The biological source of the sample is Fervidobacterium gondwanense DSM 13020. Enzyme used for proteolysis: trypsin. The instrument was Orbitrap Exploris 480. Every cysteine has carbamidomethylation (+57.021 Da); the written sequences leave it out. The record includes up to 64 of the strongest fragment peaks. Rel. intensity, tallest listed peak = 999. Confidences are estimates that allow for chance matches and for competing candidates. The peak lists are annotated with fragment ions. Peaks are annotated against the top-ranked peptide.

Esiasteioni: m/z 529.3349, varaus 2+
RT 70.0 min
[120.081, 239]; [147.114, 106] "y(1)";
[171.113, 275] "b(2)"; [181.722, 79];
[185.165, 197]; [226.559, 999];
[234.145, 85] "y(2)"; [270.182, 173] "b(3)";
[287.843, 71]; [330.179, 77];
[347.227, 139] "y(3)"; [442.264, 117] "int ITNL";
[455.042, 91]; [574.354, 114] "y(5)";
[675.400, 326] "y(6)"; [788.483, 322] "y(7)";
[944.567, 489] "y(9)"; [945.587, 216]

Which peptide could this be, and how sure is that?
IGVITNLLSK (0.99)

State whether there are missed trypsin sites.
None present.